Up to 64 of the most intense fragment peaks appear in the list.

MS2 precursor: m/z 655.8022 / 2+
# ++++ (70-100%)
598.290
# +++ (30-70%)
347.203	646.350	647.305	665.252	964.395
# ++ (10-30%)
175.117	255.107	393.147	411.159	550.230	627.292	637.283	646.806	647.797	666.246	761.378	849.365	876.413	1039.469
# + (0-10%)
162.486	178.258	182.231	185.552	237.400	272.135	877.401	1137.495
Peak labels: 175.117: y(1), 255.107: b(2)-NH3, 272.135: b(2), 550.230: b(4), 646.350: y(5), 646.806: precursor-H2O++, 647.305: precursor-H2O++ isotope, 665.252: b(5), 761.378: y(6), 876.413: y(7), 1039.469: y(8)
Best candidate: RDYDDMSPRR, 95%
Modifications: none | Elemental formula: C52H83N19O19S | Calculated mass: 1309.5833 Da | Share of listed intensity explained: 43% | Bonds covered: 5 of 9 | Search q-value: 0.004 | Precursor neutral mass: 1309.590 Da | Order not shown by the fragments: R1-D2, M6-R9

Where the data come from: Sample conditions: organism: Saccharomyces cerevisiae. Digest: trypsin. Fragmentation type: HCD.